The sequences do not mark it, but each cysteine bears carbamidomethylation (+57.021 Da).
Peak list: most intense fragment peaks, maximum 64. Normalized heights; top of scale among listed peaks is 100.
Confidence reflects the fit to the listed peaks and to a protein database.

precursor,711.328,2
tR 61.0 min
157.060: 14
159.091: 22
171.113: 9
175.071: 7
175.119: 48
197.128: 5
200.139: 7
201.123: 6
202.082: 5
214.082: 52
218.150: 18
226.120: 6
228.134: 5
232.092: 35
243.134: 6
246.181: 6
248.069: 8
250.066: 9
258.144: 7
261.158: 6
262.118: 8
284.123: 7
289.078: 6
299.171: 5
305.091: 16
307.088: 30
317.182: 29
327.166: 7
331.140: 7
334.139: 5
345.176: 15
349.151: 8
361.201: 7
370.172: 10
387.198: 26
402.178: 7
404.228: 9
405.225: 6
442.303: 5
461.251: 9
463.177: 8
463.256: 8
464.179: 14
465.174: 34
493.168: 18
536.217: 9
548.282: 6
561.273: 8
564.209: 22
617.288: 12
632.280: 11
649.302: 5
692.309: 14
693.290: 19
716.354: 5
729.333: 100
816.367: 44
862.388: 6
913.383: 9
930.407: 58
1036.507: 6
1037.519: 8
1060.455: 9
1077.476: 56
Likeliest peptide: SSGLFNSPGGMPDR
Est. probability: 0.99
Mods: none
Molecular formula: C59H92N18O21S
Calculated monoisotopic mass: 1420.6405 Da
Intensity explained: 58%
Cleavages seen: 9 of 13
Neutral mass: 1420.641 Da
Identified fragments: 175.119 -> y1, 387.198 -> y3, 632.280 -> y6, 729.333 -> y7, 816.367 -> y8, 930.407 -> y9, 1077.476 -> y10, 175.071 -> b2, 232.092 -> b3, 345.176 -> b4, 370.172 -> y3-NH3, 913.383 -> y9-NH3, 1060.455 -> y10-NH3, 157.060 -> b2-H2O, 214.082 -> b3-H2O, 327.166 -> b4-H2O, 317.182 -> a4, 171.113 -> internal GL, 202.082 -> internal NS, 258.144 -> internal SGL, 261.158 -> internal LF, 262.118 -> internal FN, 331.140 -> internal FNS-H2O, 349.151 -> internal FNS

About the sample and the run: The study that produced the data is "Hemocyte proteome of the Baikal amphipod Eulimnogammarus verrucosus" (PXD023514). Hemocyte protein extracted in Tris buffer with PMSF and protease inhibitors (with or without 0.2% SDS), TCA/acetone precipitation, trypsin digestion, ZipTip desalting, 120 min LC gradient on Q Exactive Orbitrap. Recorded for this sample: organism: Eulimnogammarus verrucosus; material: hemocytes. Peptides were produced with trypsin as the protease. Acquired on Q Exactive.